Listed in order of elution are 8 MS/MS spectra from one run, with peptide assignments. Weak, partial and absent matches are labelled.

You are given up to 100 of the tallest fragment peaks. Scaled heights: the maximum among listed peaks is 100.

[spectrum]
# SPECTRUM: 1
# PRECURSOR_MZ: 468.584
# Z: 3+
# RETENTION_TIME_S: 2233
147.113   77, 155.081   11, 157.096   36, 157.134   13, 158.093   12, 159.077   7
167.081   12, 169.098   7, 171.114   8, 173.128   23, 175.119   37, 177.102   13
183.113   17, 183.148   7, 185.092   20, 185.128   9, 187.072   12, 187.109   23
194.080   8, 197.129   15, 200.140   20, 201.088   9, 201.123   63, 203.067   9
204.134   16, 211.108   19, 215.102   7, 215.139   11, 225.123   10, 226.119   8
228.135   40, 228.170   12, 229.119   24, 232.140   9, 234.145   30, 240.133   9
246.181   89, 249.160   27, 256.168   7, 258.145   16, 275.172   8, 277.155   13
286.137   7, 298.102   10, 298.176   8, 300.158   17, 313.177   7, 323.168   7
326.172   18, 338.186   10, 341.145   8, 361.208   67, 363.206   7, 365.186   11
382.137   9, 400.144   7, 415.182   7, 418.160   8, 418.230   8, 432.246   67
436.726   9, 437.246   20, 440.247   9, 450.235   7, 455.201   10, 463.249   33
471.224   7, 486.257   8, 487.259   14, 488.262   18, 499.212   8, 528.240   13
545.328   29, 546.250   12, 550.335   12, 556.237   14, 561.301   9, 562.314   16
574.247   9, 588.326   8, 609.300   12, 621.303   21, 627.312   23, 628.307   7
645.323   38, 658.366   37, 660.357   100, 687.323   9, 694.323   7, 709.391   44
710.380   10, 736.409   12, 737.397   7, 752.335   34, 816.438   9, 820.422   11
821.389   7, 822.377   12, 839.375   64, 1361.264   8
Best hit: VKSDGTGVDLAN(deam)VK (confidence 99%)
Interpreted peaks: 147.113 y_1, 228.170 b_2, 240.133 int(TGV-H2O), 246.181 y_2, 258.145 int(TGV), 286.137 b_6-NH3^2+, 298.176 b_3-NH3, 300.158 int(DLA), 323.168 b_7^2+, 361.208 y_3, 415.182 int(DLAN(deam)), 432.246 y_4, 487.259 b_5, 545.328 y_5, 627.312 b_7-H2O, 645.323 b_7, 660.357 y_6, 816.438 y_8

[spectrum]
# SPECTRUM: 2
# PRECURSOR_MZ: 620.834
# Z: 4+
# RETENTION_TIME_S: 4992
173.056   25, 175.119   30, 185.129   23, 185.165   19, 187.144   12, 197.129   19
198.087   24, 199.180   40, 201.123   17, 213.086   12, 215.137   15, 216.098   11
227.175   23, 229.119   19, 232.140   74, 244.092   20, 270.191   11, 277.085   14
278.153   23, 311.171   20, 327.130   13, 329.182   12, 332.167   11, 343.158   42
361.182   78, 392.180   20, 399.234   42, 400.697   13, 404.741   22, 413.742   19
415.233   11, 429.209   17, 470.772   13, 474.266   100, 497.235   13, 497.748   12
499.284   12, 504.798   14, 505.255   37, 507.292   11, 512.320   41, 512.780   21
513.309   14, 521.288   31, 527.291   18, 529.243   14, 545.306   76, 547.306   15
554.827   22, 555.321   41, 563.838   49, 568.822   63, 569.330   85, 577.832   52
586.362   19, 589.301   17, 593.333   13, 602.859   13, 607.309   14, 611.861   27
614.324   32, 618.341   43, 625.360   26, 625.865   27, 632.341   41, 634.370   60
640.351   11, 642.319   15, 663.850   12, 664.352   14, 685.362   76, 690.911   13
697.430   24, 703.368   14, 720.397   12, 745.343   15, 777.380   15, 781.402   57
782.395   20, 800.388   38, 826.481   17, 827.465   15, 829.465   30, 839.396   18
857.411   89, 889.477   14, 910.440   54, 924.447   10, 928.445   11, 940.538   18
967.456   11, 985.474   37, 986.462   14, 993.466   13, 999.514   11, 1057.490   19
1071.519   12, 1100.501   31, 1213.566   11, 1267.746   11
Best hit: no confident match

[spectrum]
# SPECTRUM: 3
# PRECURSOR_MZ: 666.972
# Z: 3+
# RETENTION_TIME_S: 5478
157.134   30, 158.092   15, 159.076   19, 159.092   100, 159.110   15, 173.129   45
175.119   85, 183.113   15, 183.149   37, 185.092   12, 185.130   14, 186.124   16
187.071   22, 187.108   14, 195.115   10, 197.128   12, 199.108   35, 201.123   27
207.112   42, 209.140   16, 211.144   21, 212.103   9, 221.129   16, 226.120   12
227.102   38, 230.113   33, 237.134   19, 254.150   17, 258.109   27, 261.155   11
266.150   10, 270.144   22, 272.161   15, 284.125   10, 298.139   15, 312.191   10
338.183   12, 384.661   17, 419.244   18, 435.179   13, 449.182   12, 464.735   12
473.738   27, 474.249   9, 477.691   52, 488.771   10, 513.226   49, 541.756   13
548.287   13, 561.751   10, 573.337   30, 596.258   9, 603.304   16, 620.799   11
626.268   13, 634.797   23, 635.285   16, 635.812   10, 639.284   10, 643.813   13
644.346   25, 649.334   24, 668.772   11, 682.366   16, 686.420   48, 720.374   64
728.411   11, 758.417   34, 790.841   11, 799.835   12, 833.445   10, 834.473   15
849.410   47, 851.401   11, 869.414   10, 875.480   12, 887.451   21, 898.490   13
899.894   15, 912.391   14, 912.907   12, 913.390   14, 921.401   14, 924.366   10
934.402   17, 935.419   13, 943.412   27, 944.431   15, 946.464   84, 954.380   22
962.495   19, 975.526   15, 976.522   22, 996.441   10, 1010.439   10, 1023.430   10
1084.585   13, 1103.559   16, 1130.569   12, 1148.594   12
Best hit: LSSIAEEEGVPEATEMIR with a calcium ion in place of two protons (+37.947 Da) (unlocalised) (confidence 90%)
Interpreted peaks: 158.092 y_1-NH3, 173.129 a_2, 175.119 y_1, 183.113 b_2-H2O, 201.123 b_2, 254.150 int(GVP), 270.144 b_3-H2O, 272.161 int(SIA), 298.139 int(PEA), 419.244 y_3, 464.735 y_8-H2O^2+, 473.738 y_8^2+, 548.287 y_4, 626.268 y_11-H2O^2+, 635.285 y_11^2+, 649.334 y_5, 720.374 y_6, 790.841 y_14-H2O^2+, 799.835 y_14^2+, 849.410 y_7, 899.894 y_16^2+, 934.402 y_17-H2O^2+, 943.412 y_17^2+, 946.464 y_8, 954.380 b_9

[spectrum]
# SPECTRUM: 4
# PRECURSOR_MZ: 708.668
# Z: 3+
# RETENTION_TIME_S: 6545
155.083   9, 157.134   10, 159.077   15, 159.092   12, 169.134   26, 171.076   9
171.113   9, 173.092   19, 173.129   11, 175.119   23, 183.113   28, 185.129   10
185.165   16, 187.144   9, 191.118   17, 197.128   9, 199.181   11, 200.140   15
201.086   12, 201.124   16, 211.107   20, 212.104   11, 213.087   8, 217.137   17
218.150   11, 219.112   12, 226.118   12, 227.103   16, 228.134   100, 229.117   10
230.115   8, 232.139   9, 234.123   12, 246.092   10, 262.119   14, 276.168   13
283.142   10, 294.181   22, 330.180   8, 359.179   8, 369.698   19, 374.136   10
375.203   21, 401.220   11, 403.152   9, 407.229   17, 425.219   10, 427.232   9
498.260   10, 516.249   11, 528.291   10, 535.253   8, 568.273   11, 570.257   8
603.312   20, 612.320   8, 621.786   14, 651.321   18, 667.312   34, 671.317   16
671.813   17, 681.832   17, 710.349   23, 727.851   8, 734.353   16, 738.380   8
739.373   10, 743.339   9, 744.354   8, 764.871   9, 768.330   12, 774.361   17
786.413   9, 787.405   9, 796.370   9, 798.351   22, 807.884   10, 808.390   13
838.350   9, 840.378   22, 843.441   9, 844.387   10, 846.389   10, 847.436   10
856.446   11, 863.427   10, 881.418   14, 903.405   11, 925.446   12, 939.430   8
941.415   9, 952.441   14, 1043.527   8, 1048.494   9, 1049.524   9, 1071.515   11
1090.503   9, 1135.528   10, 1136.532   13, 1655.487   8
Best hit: LNFASGGN(deam)GGISHLMPEM(ox)FK (confidence 90%)
Interpreted peaks: 200.140 a_2, 211.107 b_2-NH3, 228.134 b_2, 276.168 y_2-H2O, 294.181 y_2, 374.136 int(PEM(ox)), 375.203 b_3, 516.249 b_5-NH3, 568.273 y_9^2+, 570.257 y_4, 603.312 y_5-CH4SO, 667.312 y_5, 681.832 y_12^2+, 734.353 y_6-CH4SO, 796.370 y_15^2+, 798.351 y_6, 847.436 y_7-CH4SO, 1048.494 y_8, 1135.528 y_9, 1136.532 y_9 M+1

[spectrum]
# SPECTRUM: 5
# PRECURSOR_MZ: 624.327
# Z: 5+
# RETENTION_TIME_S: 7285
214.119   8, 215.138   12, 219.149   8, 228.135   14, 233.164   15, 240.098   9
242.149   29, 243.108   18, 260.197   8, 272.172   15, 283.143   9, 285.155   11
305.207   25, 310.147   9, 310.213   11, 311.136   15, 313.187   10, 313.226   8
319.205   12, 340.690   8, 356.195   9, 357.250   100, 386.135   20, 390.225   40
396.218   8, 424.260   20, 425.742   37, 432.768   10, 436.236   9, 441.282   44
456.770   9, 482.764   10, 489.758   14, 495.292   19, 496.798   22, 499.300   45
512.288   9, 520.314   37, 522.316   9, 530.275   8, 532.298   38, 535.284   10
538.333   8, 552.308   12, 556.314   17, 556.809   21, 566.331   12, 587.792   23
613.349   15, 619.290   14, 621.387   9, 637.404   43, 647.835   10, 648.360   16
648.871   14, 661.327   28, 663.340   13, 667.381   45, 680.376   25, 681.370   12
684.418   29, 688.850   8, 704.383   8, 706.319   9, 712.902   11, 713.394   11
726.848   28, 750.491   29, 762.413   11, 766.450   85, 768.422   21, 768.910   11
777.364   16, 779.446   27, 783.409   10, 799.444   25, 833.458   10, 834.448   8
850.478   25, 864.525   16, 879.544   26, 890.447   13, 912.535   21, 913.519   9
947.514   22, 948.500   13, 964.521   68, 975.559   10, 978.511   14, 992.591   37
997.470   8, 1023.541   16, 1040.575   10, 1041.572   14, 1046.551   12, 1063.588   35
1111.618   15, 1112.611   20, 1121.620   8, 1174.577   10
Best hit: KKPVEFGSADDFMLQQAIAQ(deam)LDGKPVQR (confidence 90%)
Interpreted peaks: 313.187 int(QAI), 456.770 y_8^2+, 499.300 y_4, 512.288 y_9-H2O^2+, 530.275 b_10^2+, 556.809 y_10^2+, 587.792 b_11^2+, 613.349 y_11^2+, 648.871 y_12^2+, 661.327 b_12^2+, 684.418 y_6, 704.383 y_13-NH3^2+, 712.902 y_13^2+, 726.848 b_13^2+, 768.422 y_14-NH3^2+, 799.444 y_7, 912.535 y_8, 1041.572 y_9, 1112.611 y_10, 1174.577 b_11

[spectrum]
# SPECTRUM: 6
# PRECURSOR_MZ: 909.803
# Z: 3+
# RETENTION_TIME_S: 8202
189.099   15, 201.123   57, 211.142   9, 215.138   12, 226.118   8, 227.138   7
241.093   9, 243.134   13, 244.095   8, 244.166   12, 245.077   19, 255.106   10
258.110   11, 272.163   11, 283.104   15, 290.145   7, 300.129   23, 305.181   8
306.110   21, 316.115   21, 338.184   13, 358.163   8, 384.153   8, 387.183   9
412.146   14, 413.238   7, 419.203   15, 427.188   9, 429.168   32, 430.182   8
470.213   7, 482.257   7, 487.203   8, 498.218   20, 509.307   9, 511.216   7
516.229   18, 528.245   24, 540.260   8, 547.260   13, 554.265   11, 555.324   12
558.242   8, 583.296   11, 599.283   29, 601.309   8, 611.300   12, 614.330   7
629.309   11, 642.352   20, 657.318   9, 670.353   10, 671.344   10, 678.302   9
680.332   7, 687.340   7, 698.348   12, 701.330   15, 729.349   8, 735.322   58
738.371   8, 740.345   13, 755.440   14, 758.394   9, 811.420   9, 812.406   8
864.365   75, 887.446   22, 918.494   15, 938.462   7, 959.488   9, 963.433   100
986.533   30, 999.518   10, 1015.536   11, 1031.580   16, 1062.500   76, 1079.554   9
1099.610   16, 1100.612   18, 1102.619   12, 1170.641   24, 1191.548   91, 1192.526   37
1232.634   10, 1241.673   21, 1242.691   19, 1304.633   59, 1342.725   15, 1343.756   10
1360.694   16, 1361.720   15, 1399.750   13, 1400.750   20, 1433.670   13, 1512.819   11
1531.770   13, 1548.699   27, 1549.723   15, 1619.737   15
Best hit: (cam)-NQEVAVIGGGNTAVEEALYLSHIASK (confidence 65%)
Interpreted peaks: 201.123 y_4-NH3^2+, 283.104 b_2-NH3, 300.129 b_2, 305.181 y_3, 338.184 int(LSH), 412.146 b_3-NH3, 429.168 b_3, 511.216 b_4-NH3, 528.245 b_4, 555.324 y_5, 599.283 b_5, 642.352 y_6, 670.353 a_6, 680.332 b_6-H2O, 698.348 b_6, 755.440 y_7, 811.420 b_7, 918.494 y_8, 1015.536 y_20^2+, 1031.580 y_9, 1102.619 y_10, 1342.725 y_12-H2O, 1360.694 y_12, 1512.819 y_14-H2O

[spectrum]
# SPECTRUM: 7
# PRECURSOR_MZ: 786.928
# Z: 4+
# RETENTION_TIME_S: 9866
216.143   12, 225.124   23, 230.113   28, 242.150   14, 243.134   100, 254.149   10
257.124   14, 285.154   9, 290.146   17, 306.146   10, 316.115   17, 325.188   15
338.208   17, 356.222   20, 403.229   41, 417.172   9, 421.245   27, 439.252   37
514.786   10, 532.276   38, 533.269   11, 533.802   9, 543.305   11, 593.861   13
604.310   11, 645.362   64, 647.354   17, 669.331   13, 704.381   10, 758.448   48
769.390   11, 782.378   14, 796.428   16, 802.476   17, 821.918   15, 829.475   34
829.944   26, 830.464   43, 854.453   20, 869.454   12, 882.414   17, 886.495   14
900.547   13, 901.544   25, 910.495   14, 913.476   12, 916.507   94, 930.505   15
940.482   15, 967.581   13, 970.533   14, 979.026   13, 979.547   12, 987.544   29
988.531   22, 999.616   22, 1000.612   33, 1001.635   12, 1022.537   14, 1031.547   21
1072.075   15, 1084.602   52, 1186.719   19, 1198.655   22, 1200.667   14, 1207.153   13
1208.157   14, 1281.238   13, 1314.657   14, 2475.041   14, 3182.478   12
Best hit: ELLTQFGTLNAAVKPLLDNPASAILEIDR, carrying a sodium ion in place of a proton (+21.982 Da) at an undetermined site (confidence 90%)
Interpreted peaks: 225.124 b_2-H2O, 230.113 int(TQ), 242.150 int(AAV), 243.134 b_2, 257.124 int(NAA), 290.146 y_2, 306.146 int(FGT), 338.208 b_3-H2O, 356.222 b_3, 403.229 y_3, 439.252 b_4-H2O, 532.276 y_4, 533.802 y_10-H2O^2+, 645.362 y_5, 758.448 y_6, 829.475 y_7, 829.944 y_15^2+, 916.507 y_8, 930.505 y_26^3+, 970.533 y_9-NH3, 979.026 y_18^2+, 987.544 y_9, 1022.537 b_19-NH3^2+, 1084.602 y_10, 1198.655 y_11, 1207.153 y_23^2+

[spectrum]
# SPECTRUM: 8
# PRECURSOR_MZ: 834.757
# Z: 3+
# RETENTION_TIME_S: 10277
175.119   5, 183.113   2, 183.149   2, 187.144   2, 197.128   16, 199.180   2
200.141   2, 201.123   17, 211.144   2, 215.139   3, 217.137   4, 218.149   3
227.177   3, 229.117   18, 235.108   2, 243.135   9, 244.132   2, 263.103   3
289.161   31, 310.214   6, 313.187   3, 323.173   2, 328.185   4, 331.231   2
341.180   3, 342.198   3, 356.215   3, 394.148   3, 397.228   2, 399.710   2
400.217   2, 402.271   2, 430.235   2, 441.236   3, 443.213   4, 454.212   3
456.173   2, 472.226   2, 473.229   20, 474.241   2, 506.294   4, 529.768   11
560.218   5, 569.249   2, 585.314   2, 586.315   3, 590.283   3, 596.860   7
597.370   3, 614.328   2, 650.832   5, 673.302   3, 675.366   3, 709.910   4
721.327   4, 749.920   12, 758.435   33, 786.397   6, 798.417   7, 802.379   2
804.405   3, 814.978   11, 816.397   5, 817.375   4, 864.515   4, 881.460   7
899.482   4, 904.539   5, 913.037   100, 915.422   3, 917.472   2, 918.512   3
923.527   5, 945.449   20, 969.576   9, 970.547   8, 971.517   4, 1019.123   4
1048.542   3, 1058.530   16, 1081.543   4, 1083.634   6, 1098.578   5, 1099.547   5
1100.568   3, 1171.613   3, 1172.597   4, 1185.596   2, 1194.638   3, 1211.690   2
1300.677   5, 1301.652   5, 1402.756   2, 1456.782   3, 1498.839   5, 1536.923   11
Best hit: DLVDFMVSGPVMIQALE(-h2o)GESAIAK (confidence 65%)
Interpreted peaks: 200.141 y_2-H2O, 201.123 a_2, 218.149 y_2, 229.117 b_2, 328.185 b_3, 331.231 y_3, 402.271 y_4, 441.236 y_9-H2O^2+, 443.213 b_4, 590.283 b_5, 675.366 y_7, 721.327 b_6, 786.397 y_8, 798.417 y_16^2+, 802.379 b_7-H2O, 899.482 y_9, 1081.543 y_11-NH3, 1098.578 y_11, 1185.596 y_23-NH3^2+, 1194.638 y_12-NH3

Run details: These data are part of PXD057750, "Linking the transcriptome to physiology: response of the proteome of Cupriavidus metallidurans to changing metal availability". Species: Cupriavidus metallidurans CH34. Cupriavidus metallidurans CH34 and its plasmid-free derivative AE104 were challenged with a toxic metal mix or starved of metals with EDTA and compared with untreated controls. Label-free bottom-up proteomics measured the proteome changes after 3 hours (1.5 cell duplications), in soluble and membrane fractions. Experimental condition: medium: Tris-buffered mineral salt medium with sodium gluconate. The proteins underwent trypsin digestion. Fragment spectra were generated by HCD and measured on Orbitrap Exploris 480.